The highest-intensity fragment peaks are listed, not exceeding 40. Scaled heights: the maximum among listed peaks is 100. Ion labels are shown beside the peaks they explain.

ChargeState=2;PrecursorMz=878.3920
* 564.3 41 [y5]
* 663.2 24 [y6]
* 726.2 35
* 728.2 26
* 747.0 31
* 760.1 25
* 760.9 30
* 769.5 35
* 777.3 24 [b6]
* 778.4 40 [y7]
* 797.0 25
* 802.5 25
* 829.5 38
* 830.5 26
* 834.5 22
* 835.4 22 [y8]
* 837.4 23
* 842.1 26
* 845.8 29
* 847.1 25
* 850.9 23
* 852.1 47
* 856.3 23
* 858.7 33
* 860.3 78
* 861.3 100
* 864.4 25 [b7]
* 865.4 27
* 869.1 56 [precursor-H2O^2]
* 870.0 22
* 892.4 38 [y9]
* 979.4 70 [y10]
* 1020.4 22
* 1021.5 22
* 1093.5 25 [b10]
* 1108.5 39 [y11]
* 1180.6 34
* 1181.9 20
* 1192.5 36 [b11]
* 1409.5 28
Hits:
1. LLEEYESGGDVGEAC(cam)K (probable)
Elemental formula: C73H114N18O30S
Precursor mass error: +1.5 ppm
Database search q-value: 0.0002

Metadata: Digest: trypsin. The experiment used CID for fragmentation. Fragment m/z values are accurate only to about 0.5.